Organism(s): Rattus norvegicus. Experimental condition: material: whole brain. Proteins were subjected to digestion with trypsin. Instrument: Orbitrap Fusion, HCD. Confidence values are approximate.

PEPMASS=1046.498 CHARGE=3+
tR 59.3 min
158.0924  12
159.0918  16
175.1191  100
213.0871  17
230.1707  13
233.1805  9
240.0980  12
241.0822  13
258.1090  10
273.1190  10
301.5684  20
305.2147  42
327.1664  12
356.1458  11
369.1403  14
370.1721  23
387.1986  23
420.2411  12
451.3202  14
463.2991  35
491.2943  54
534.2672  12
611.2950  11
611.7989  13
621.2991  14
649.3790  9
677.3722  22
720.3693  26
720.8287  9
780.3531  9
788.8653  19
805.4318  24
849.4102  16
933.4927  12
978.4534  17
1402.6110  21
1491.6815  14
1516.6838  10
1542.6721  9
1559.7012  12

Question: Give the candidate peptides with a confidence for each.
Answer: [TMTpro]-WWQQEEQLEPEESREEVSFPDR - 99%

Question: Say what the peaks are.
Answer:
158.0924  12 y1-NH3
159.0918  16 imm W
175.1191  100 y1
213.0871  17 int PD
230.1707  13 n/a
233.1805  9 n/a
240.0980  12 int QE-H2O
241.0822  13 n/a
258.1090  10 int QE
273.1190  10 y2-NH3
301.5684  20 n/a
305.2147  42 intact tag
327.1664  12 n/a
356.1458  11 int EPE
369.1403  14 n/a
370.1721  23 y3-NH3
387.1986  23 y3
420.2411  12 n/a
451.3202  14 n/a
463.2991  35 a1
491.2943  54 b1
534.2672  12 y4
611.2950  11 y10^2
611.7989  13 y10^2 M+1
621.2991  14 y5
649.3790  9 a2
677.3722  22 b2
720.3693  26 y6
720.8287  9 n/a
780.3531  9 y13-NH3^2
788.8653  19 y13^2
805.4318  24 b3
849.4102  16 y7
933.4927  12 b4
978.4534  17 y8
1402.6110  21 n/a
1491.6815  14 n/a
1516.6838  10 n/a
1542.6721  9 n/a
1559.7012  12 y13-NH3

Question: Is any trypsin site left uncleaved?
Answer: 1: after R14.

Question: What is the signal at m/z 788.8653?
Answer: That peak, m/z 788.8653, is y13^2: the last 13 residues (PEESREEVSFPDR), charge 2+.